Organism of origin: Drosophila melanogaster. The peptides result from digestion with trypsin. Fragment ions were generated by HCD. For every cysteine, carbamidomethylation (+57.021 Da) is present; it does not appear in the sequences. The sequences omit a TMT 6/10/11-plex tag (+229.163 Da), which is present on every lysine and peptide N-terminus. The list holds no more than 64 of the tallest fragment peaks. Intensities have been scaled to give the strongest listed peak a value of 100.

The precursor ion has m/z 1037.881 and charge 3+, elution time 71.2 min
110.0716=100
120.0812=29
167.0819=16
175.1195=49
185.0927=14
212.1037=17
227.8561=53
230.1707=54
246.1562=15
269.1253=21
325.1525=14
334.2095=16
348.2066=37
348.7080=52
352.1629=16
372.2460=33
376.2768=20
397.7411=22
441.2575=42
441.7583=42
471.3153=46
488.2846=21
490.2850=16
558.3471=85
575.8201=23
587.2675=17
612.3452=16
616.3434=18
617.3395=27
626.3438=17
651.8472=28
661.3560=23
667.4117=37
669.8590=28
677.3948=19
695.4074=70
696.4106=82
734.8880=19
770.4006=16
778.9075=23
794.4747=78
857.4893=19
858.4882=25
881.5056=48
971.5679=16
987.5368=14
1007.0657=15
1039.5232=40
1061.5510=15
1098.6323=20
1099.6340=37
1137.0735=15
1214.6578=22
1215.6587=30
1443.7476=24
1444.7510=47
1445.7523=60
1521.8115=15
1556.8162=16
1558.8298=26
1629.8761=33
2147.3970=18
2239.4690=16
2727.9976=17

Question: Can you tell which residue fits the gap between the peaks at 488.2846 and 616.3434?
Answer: Gap 128.0588: glutamine (Q), residue mass 128.0586.

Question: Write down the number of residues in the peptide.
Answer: A total of 27 residues.

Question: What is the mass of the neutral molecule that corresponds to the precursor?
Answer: The expression (m/z − 1.00728) × 3 evaluates to 3110.621 Da.

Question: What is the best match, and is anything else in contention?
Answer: AAVSHVSPNGTSFALTEDQLQLQELAR (99%)

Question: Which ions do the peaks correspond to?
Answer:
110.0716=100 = imm H
120.0812=29 = imm F
167.0819=16 = internal SP-18
175.1195=49 = y1
185.0927=14 = internal SP
212.1037=17 = internal PN
227.8561=53 = unknown
230.1707=54 = intact tag
246.1562=15 = y2
269.1253=21 = internal PNG
325.1525=14 = unknown
334.2095=16 = unknown
348.2066=37 = b5^2+
348.7080=52 = unknown
352.1629=16 = unknown
372.2460=33 = b2
376.2768=20 = unknown
397.7411=22 = b6^2+
441.2575=42 = b7^2+
441.7583=42 = b7^2+ 13C
471.3153=46 = b3
488.2846=21 = y4
490.2850=16 = unknown
558.3471=85 = b4
575.8201=23 = unknown
587.2675=17 = unknown
612.3452=16 = unknown
616.3434=18 = y5
617.3395=27 = unknown
626.3438=17 = unknown
651.8472=28 = unknown
661.3560=23 = unknown
667.4117=37 = a5
669.8590=28 = unknown
677.3948=19 = b5-18
695.4074=70 = b5
696.4106=82 = unknown
734.8880=19 = unknown
770.4006=16 = y13-17^2+
778.9075=23 = unknown
794.4747=78 = b6
857.4893=19 = y7
858.4882=25 = unknown
881.5056=48 = b7
971.5679=16 = unknown
987.5368=14 = unknown
1007.0657=15 = unknown
1039.5232=40 = unknown
1061.5510=15 = unknown
1098.6323=20 = y9
1099.6340=37 = unknown
1137.0735=15 = unknown
1214.6578=22 = unknown
1215.6587=30 = unknown
1443.7476=24 = y12
1444.7510=47 = unknown
1445.7523=60 = unknown
1521.8115=15 = unknown
1556.8162=16 = unknown
1558.8298=26 = unknown
1629.8761=33 = unknown
2147.3970=18 = unknown
2239.4690=16 = unknown
2727.9976=17 = unknown

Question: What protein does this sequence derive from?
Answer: Medium-chain specific acyl-CoA dehydrogenase, mitochondrial (Mcad, Q9VSA3), residues 23 to 49.

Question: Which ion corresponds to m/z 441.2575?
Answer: Ion: b7^2+. m/z: 441.2575. Corresponds to the first 7 residues (AAVSHVS), charge 2+.

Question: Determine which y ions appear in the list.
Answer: y1, y2, y4, y5, y7, y9 and y12.